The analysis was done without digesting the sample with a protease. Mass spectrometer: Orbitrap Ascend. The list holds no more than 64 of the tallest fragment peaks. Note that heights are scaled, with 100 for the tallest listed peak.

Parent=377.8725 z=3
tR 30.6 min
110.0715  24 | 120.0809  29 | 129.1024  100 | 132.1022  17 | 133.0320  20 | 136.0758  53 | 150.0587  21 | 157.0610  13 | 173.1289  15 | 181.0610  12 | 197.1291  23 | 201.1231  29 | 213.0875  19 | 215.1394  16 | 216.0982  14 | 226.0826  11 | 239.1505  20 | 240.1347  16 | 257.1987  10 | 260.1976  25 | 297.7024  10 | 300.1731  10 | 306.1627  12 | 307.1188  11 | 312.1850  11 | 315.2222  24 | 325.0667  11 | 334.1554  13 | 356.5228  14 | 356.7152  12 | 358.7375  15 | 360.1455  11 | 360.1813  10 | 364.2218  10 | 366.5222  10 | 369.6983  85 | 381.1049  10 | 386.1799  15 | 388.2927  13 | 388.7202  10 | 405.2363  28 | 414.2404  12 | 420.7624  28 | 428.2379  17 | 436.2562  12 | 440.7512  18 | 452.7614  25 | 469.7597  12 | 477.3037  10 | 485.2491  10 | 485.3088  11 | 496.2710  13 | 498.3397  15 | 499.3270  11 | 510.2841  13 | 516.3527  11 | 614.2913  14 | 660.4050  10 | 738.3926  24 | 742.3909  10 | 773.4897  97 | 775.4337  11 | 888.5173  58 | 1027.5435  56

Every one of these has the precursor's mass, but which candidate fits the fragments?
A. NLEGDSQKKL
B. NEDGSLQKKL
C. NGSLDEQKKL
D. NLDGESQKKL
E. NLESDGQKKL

Answer: B
Looking at matched b and y ions, we get 5 for A, 8 for B, 4 for C, 4 for D and 5 for E.

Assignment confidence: 99%
Explained peaks:
y1+: 132.1022
y2+: 260.1976
y3+: 388.2927
y4+: 516.3527
y5++: 315.2222
y6++: 358.7375
y7+: 773.4897
y8+: 888.5173
y4-H2O+: 498.3397
y4-NH3+: 499.3270
b2-H2O+: 226.0826
a2+: 216.0982